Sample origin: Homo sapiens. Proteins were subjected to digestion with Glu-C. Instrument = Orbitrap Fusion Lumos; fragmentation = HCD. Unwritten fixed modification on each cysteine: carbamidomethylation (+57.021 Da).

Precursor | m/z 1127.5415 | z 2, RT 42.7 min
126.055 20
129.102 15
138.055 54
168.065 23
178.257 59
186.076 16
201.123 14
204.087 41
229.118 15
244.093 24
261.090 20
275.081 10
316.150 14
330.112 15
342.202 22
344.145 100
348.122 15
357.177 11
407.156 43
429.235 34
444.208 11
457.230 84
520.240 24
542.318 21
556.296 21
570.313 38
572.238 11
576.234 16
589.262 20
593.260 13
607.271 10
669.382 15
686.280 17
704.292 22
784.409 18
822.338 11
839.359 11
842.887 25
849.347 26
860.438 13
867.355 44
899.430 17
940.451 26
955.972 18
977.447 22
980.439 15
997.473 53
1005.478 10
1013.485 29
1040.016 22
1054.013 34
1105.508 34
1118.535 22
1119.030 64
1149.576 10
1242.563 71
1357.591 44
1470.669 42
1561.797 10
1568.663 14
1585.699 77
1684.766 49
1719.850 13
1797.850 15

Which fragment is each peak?
977.447 = y8, 1105.508 = y9, 1242.563 = y10, 1357.591 = y11, 1470.669 = y12, 1585.699 = y13, 1684.766 = y14, 842.887 = y14^2, 1797.850 = y15, 899.430 = y15^2, 955.972 = y16^2, 1013.485 = y17^2, 229.118 = b2, 344.145 = b3, 457.230 = b4, 570.313 = b5, 669.382 = b6, 784.409 = b7, 1149.576 = b10, 1561.797 = b13, 1719.850 = b15, 860.438 = b15^2, 940.451 = b16^2, 997.473 = b17^2, 1054.013 = b18^2, 357.177 = y3-H2O, 1568.663 = y13-NH3, 201.123 = a2, 316.150 = a3, 429.235 = a4, 542.318 = a5, 1118.535 = precursor-H2O^2, 1119.030 = precursor-NH3^2, 275.081 = internal CN, 342.202 = internal DLL

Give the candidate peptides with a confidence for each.
LDDLLVDLDHQRQSACNLE
Posterior probability: 0.99
Alternative assignments: none close

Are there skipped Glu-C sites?
No missed cleavages.

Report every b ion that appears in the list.
b2, b3, b4, b5, b6, b7, b10, b13, b15, b16, b17 and b18.

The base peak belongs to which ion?
m/z 344.145 represents b3, namely the first 3 residues (LDD), charge 1+.